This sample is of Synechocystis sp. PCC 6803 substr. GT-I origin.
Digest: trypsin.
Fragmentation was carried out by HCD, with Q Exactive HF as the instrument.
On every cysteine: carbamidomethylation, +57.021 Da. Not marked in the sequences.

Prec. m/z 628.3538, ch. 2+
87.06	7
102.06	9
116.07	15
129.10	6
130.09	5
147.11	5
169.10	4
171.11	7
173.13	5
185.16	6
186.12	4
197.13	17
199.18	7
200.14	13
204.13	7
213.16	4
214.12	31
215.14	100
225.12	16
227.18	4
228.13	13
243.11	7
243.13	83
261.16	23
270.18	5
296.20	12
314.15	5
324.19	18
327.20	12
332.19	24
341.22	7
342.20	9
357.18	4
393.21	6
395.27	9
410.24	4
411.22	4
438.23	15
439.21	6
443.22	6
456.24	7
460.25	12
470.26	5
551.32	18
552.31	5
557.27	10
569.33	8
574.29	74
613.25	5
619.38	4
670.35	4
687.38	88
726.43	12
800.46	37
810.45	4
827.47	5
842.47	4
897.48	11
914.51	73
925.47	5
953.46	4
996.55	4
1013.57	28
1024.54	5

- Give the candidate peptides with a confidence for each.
  ELVNLINQAGGK
Confidence in the match: 99%

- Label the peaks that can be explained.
  immonium N: 87.06
a1: 102.06
y1-H2O: 129.10
y1-NH3: 130.09
y1: 147.11
int LV-CO: 185.16
y2-H2O: 186.12
int LI-CO: 199.18
int NL-CO: 200.14
y2: 204.13
int LV: 213.16
int VN: 214.12
a2: 215.14
b2-H2O: 225.12
int LI: 227.18
int NL: 228.13
int NQ: 243.11
b2: 243.13
y3: 261.16
int NQA: 314.15
b3-H2O: 324.19
int LVN: 327.20
y4: 332.19
int NLI: 341.22
b3: 342.20
b4-H2O: 438.23
b4-NH3: 439.21
y5-NH3: 443.22
b4: 456.24
y5: 460.25
b5-H2O: 551.32
y6-NH3: 557.27
b5: 569.33
y6: 574.29
y7-NH3: 670.35
y7: 687.38
y8: 800.46
y9-NH3: 897.48
y9: 914.51
y10-NH3: 996.55
y10: 1013.57

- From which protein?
  Acetylglutamate kinase (argB, P73326), residues 115 to 126.

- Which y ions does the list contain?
  y1, y2, y3, y4, y5, y6, y7, y8, y9 and y10.

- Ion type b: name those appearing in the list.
  b2, b3, b4 and b5.

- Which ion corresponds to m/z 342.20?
  Assignment for m/z 342.20: b3, i.e. the first 3 residues (ELV), charge 1+.